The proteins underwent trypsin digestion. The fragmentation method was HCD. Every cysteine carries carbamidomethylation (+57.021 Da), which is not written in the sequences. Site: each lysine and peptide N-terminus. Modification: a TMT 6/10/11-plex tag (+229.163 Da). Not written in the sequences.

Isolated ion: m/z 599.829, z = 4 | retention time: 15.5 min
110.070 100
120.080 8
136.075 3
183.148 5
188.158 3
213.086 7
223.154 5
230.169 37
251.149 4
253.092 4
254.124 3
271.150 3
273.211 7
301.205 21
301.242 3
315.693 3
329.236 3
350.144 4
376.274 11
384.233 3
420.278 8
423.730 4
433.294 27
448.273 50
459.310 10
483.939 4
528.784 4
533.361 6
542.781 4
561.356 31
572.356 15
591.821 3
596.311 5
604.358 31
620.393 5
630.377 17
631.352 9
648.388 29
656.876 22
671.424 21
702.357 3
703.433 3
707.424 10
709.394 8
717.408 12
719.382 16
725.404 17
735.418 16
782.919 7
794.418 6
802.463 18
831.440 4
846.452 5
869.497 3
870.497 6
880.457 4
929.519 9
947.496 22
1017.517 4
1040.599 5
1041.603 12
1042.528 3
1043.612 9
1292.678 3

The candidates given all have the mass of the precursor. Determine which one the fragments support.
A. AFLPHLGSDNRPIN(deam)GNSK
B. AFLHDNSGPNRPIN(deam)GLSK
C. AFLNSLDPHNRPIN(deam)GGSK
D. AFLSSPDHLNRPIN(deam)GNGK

Select D (AFLSSPDHLNRPIN(deam)GNGK).

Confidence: 90%
Other candidates: AFLSSPDHLNRPINGN(deam)GK, probability 5%
Annotated peaks (top candidate): 110.07 -> imm. H; 448.27 -> b2+; 230.17 -> whole tag; 604.36 -> y4+; 561.36 -> b3+; 648.39 -> b4+; 433.29 -> y2+; 947.50 -> b7+; 656.88 -> y10++; 301.21 -> b1+; 630.38 -> b4-H2O+; 725.40 -> y11++; 735.42 -> b5+; 719.38 -> y5+; 717.41 -> b5-H2O+; 376.27 -> y1+; 707.42 -> a5+; 929.52 -> y7+; 120.08 -> imm. F; 420.28 -> a2+; 213.09 -> PD internal; 782.92 -> b12++; 273.21 -> a1+; 533.36 -> a3+; 620.39 -> a4+; 223.15 -> HL-CO internal; 483.94 -> y11+++; 831.44 -> y13++; 542.78 -> b8++; 251.15 -> HL internal; 350.14 -> PDH internal; 253.09 -> DH internal; 702.36 -> y5-NH3+; 591.82 -> y9-NH3++; 271.15 -> NR internal; 384.23 -> LNR internal